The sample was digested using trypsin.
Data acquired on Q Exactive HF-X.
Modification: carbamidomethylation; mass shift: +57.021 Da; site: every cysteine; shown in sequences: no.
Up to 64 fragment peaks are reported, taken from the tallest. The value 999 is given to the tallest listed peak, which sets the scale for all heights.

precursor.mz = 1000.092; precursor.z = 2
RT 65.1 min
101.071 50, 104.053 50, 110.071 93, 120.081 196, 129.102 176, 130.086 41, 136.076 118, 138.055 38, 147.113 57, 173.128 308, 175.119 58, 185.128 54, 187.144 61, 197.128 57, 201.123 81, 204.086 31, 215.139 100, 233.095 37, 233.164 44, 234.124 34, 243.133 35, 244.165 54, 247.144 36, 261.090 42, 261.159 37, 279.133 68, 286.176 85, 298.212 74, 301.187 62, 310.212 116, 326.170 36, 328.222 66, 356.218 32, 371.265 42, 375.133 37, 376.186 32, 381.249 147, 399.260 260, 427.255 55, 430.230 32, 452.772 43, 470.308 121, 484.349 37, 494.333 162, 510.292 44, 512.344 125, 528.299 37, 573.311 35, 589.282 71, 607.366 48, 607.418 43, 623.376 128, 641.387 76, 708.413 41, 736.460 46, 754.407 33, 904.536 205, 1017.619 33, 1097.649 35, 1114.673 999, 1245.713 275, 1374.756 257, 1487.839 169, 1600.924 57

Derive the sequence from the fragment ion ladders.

The precursor has m/z 1000.092 and charge 2+, which gives a neutral mass of 1998.169 Da.

Starting from water plus a proton (19.018), the y series reads from the C-terminus:
y1 175.119: +156.101 = R
y(n) 470.308: +295.189 = a gap (residues unknown)
y(n) 607.366: +137.058 = H
y(n) 708.413: +101.047 = T
y(n) 904.536: +196.123 = a gap that may be P + V (this step gives no order)
y(n) 1017.619: +113.083 = L/I
y(n) 1114.673: +97.054 = P
y(n) 1245.713: +131.040 = M
y(n) 1374.756: +129.043 = E
y(n) 1487.839: +113.083 = L/I
y(n) 1600.924: +113.085 = L/I
Whole peptide (MH+) minus the last y ion: 398.25 = a gap (residues unknown)

Stepping through the b ions from the N-terminus, beginning from a proton (1.007):
b2 215.139: +214.132 = a gap that may be L/I + T (this step gives no order)
b3 328.222: +113.083 = L/I
b4 399.260: +71.038 = A
b5 512.344: +113.084 = L/I

Sequence with mass gaps: <214.132>LALLEMPL<196.123>TH<295.189>R. L is written for L/I.

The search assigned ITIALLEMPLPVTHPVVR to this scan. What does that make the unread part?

Gap 214.132 -> IT (214.132)
Gap 196.123 -> PV (196.121)
Gap 295.189 -> PVV (295.190)
The whole peptide comes to 1998.170 Da, against 1998.169 measured.

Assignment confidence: very strong, 99%
Peaks accounted for: Imm-M at 104.053, Imm-H at 110.071, int. VT-CO at 173.128, y1 at 175.119, int. IA at 185.128, a2 at 187.144, b2-H2O at 197.128, int. VT at 201.123, b2 at 215.139, int. EM-CO at 233.095, int. LE at 243.133, int. EM at 261.090, int. TIA at 286.176, int. IAL at 298.212, b3-H2O at 310.212, b3 at 328.222, int. LLE at 356.218, a4 at 371.265, b4-H2O at 381.249, b4 at 399.260, int. ALLE at 427.255, y4 at 470.308, a5 at 484.349, b5-H2O at 494.333, b5 at 512.344, y5 at 607.366, b6-H2O at 607.418, y6 at 708.413, b7-H2O at 736.460, y8 at 904.536, y9 at 1017.619, y10-NH3 at 1097.649, y10 at 1114.673, y11 at 1245.713, y12 at 1374.756, y13 at 1487.839, y14 at 1600.924